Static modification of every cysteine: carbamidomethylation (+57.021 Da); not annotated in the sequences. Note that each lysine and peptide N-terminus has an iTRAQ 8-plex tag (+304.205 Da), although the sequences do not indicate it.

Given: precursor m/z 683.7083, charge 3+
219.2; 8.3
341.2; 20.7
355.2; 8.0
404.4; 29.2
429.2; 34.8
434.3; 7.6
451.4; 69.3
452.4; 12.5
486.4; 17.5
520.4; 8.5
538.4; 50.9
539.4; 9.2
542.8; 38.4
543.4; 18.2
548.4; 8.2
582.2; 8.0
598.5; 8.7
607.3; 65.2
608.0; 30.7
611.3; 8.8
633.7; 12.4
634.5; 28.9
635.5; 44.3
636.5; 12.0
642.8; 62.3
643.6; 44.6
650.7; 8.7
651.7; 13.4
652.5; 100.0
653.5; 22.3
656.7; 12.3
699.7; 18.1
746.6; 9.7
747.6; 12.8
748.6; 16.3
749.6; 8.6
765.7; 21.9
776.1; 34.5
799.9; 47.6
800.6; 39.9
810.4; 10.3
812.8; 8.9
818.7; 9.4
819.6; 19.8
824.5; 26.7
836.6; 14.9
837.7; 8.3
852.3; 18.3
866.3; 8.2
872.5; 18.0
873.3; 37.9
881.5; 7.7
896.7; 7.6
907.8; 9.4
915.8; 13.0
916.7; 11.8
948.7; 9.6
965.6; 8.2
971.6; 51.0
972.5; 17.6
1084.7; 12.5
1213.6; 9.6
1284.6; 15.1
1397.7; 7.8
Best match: VTDGM[Oxidation]FLEALNSK
Est. probability: 99%
Modified residues: oxidation on M5
Theoretical neutral mass: 2048.1074 Da
Intensity explained: 63%
Protein match: Unconventional myosin-Id (Myo1d, Q63357)
Location: 466-478
Order taken from the database: T2-M5
Peaks accounted for: 652.5: y3, 451.4: y1, 607.3: b8 2+, 642.8: b9 2+, 971.6: b6, 538.4: y2, 799.9: b12 2+, 635.5: y3-NH3, 542.8: b7 2+, 404.4: b1, 824.5: b5, 653.5: y3 isotope, 765.7: y4, 819.6: y5-NH3, 699.7: b10 2+, 972.5: b6 isotope, 486.4: b6 2+, 748.6: y4-NH3, 1284.6: b9, 836.6: y5, 747.6: y4-H2O or b11-H2O 2+, 452.4: y1 isotope, 1084.7: b7, 636.5: y3-NH3 isotope, 1213.6: b8, 818.7: y5-H2O, 539.4: y2 isotope, 598.5: b8-H2O 2+, 749.6: y4-NH3 isotope, 520.4: y2-H2O, 837.7: y5 isotope, 965.6: y6, 1397.7: b10, 434.3: y1-NH3

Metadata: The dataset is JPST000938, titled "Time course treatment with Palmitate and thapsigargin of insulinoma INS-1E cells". The biological source of the sample is Rattus rattus. The sample: material: INS-1E insulinoma cells; strain: INS-1E. Proteins were subjected to digestion with trypsin. Instrument: LTQ Orbitrap Velos (fragmentation by CID). Fragment tolerance: 0.5 m/z.